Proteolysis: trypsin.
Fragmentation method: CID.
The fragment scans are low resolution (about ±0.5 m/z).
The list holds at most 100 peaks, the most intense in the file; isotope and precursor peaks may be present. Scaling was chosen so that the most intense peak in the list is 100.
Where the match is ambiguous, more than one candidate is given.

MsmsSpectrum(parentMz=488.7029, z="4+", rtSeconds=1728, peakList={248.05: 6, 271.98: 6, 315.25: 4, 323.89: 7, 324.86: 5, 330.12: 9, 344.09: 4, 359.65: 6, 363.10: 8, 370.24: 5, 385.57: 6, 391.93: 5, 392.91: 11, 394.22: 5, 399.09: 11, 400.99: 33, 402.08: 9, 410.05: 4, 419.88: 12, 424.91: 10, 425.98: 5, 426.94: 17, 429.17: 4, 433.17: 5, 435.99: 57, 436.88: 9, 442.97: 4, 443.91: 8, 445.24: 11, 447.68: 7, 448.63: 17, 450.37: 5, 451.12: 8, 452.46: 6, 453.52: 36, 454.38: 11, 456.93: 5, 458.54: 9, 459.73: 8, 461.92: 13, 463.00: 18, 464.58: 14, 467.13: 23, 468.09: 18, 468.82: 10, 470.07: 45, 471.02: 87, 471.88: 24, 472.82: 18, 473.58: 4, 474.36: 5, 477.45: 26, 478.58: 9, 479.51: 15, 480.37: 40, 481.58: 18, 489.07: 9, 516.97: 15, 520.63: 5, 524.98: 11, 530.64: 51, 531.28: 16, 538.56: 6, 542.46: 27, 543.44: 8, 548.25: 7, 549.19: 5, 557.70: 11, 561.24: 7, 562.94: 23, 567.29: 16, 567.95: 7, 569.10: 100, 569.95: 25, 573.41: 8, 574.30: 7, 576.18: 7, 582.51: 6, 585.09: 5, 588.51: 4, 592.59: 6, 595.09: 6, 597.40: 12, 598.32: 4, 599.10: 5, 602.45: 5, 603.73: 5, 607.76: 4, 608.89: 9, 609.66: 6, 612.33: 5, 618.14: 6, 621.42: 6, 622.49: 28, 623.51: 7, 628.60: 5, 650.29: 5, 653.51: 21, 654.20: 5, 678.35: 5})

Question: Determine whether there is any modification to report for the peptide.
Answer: Yes: carbamidomethylation on C2.

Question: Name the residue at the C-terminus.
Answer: Lysine [K].

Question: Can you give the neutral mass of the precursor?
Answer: By the relation M = (m/z − 1.00728) × 4, M is 1950.782 Da.

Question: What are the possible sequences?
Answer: SC[+57.0215]DFHAAENNEEHYTK
Reliability: high, 98%

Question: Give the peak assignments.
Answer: 363.10 [b3] | 435.99 [y11(3+)] | 516.97 [b9(2+)] | 530.64 [y13(3+)] | 548.25 [y4] | 569.10 [y14(3+) or b14(3+)] | 653.51 [y11(2+)]

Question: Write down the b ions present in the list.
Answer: b3 and b9.